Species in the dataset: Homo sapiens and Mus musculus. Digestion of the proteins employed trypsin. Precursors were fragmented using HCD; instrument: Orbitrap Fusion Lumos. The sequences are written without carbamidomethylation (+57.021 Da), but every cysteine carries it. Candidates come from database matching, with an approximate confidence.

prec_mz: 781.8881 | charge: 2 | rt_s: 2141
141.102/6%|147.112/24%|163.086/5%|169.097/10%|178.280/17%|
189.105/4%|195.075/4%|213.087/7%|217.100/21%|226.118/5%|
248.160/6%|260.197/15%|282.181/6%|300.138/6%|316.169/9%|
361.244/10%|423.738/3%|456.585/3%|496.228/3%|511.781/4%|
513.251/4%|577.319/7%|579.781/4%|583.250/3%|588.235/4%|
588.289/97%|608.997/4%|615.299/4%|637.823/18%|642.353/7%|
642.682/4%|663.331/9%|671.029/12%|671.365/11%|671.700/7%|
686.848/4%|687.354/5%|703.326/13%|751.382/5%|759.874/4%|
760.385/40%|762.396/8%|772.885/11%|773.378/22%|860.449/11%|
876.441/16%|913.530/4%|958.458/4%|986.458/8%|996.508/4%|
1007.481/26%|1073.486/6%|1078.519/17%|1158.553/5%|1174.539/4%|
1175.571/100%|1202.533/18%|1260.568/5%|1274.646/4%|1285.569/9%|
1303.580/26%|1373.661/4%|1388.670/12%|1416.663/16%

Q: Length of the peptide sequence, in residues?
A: 12 residues long.

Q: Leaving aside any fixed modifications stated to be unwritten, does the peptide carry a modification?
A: Yes. To report: carbamylation on the N-terminus.

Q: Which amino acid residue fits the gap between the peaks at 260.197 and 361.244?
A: Observed 101.047, residue mass 101.048, matched to threonine (T).

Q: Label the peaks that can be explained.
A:
m/z 147.11: y1
m/z 163.09: a1
m/z 260.20: y2
m/z 361.24: y3
m/z 513.25: internal NQNR
m/z 577.32: y5
m/z 686.85: y11(2+)
m/z 687.35: y11(2+) 13C
m/z 703.33: b5
m/z 772.89: prec-18(2+)
m/z 773.38: prec-17(2+)
m/z 860.45: y7
m/z 958.46: a7
m/z 986.46: b7
m/z 1073.49: b8
m/z 1174.54: a9
m/z 1202.53: b9
m/z 1285.57: b10-18
m/z 1303.58: b10
m/z 1388.67: a11
m/z 1416.66: b11

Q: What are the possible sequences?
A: {"(carb)-FNQNRPWSETIK": "highly likely"}

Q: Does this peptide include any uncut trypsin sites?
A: Zero.